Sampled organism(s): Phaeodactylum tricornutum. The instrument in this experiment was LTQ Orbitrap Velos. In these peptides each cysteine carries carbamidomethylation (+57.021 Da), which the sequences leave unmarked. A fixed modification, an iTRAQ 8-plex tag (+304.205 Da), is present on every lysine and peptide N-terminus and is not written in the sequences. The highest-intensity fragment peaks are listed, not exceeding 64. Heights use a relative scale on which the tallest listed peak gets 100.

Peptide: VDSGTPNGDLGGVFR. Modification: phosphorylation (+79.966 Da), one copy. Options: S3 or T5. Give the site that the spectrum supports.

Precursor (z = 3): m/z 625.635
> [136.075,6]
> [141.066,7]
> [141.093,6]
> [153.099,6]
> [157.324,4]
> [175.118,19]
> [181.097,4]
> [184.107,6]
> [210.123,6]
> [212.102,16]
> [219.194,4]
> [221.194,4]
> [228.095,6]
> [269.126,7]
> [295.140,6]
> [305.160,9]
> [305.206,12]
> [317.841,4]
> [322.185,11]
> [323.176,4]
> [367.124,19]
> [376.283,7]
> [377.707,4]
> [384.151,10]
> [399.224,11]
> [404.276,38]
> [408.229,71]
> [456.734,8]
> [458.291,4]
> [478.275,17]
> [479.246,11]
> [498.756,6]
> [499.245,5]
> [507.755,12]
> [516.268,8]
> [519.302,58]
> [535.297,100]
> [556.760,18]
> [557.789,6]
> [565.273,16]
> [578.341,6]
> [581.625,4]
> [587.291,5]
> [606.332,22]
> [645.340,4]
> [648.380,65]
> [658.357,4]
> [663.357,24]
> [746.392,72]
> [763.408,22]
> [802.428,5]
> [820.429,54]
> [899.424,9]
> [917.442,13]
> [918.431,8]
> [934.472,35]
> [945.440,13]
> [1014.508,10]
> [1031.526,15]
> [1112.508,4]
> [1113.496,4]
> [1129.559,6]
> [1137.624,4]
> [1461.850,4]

VDSGT[Phospho]PNGDLGGVFR, modified at T5. For b3+ at 606.332 and b4+ at 663.357, T5 gives a match and placement on S3 gives none.

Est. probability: 99%
What each peak is:
- 175.118: y1+
- 184.107: internal-PN-CO
- 212.102: internal-PN
- 269.126: internal-PNG
- 305.160: y2-NH3+
- 305.206: cleaved tag
- 322.185: y2+
- 376.283: a1+
- 384.151: internal-PNGD
- 404.276: b1+
- 478.275: y4+
- 507.755: y10-NH3++
- 516.268: y10++
- 519.302: b2+
- 535.297: y5+
- 557.789: y11-H3PO4++
- 578.341: a3+
- 606.332: b3+
- 645.340: b4-H2O+
- 648.380: y6+
- 663.357: b4+
- 746.392: b5-H3PO4+
- 763.408: y7+
- 802.428: y8-H2O+
- 820.429: y8+
- 917.442: y9-NH3+
- 918.431: y9-NH3+ 13C
- 934.472: y9+
- 1014.508: b8-H3PO4+
- 1031.526: y10+
- 1112.508: b8+
- 1113.496: b8+ 13C
- 1129.559: b9-H3PO4+